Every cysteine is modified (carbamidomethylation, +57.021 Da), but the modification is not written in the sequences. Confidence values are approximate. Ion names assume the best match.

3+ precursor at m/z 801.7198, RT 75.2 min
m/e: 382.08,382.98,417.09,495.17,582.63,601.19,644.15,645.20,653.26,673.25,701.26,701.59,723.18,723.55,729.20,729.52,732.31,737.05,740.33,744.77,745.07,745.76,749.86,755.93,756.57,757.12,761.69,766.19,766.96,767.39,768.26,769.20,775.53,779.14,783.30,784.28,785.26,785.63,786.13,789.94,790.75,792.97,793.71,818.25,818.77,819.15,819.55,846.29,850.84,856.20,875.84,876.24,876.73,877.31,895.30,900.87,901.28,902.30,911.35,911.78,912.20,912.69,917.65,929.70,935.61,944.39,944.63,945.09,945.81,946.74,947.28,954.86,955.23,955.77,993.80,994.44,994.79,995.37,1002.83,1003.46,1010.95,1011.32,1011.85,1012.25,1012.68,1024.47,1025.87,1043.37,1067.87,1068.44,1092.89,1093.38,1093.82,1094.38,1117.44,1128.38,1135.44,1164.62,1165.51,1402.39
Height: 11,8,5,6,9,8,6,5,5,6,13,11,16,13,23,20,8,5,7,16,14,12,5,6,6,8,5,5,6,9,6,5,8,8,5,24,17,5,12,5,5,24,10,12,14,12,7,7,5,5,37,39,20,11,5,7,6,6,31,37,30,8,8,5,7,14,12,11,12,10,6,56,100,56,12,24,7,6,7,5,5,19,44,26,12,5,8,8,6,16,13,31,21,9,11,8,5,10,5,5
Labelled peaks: y13^2+ 701.26, y14^2+ +S 744.77, y15^2+ +F 818.77, y16^2+ +D 876.24, y17^2+ +A 911.78, y18^2+ +S 955.23, y19^2+ +L 1011.85, y20^2+ +Y 1093.38, y20^3+ 729.20, b3 +FAY 382.08, b4 +L 495.17, b6 +SA 653.26
Shortlist:
* FAYLSADFSNPTGETVDLDGRK	0.90
PTMs: none | Precursor error: -0.6 ppm | Bond coverage: 8 of 21 | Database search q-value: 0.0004 | Precursor neutral mass: 2402.138 Da | Order not shown by the fragments: F1-A2, N10-K22

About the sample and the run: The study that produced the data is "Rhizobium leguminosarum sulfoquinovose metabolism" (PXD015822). Species of origin: Rhizobium cf. leguminosarum. Conditions of this sample: material: whole cell lysate; treatment: sulfoquinovose. Protease for the digest: trypsin. Spectra from LTQ Orbitrap Elite, fragmentation method CID. The fragment scans are low resolution (about ±0.5 m/z).